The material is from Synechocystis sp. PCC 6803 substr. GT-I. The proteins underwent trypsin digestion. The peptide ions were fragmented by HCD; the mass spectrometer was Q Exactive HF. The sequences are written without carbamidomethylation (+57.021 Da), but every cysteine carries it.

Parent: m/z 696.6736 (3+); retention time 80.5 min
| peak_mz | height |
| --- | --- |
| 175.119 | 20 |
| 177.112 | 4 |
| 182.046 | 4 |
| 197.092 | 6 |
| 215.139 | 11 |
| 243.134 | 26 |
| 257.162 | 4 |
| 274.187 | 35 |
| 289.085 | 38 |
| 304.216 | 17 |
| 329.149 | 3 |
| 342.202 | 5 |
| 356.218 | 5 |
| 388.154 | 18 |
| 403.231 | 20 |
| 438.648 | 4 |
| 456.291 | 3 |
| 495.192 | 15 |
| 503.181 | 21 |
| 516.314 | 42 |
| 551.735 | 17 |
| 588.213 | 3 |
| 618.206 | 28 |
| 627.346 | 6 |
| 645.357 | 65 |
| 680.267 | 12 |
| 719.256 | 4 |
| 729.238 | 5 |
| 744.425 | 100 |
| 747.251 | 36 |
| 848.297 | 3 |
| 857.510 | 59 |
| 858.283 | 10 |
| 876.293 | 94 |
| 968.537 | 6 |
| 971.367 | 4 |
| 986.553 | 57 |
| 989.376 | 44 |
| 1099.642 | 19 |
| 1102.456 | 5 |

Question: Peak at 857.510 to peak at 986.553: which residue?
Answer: The gap equals 129.043 and corresponds to glutamate (E), which has a residue mass of 129.043.

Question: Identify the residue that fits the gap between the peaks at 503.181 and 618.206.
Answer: Gap 115.025: aspartate (D), residue mass 115.027.

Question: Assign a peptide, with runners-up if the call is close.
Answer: (+26)-DM(ox)VDDEELLELVELEVR [90%]

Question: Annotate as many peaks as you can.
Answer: y1 +R = 175.119; y2 +V = 274.187; y3 +E = 403.231; y4 +L = 516.314; y5 +E = 645.357; y6 +V = 744.425; y7 +L = 857.510; y8 +E = 986.553; y9 +L = 1099.642; b2 +(+26)-DM(ox) = 289.085; b3 +V = 388.154; b4 +D = 503.181; b5 +D = 618.206; b6 +E = 747.251; b7 +E = 876.293; b8 +L = 989.376; b9 +L = 1102.456; y2-17 = 257.162; y5-18 = 627.346; y8-18 = 968.537; b6-18 = 729.238; b7-18 = 858.283; b8-18 = 971.367; a6 = 719.256; a7 = 848.297; int EL-28 = 215.139; int EL = 243.134; int ELV = 342.202; int ELL = 356.218

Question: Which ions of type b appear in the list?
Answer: b2, b3, b4, b5, b6, b7, b8 and b9.

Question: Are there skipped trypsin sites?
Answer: Count: 0.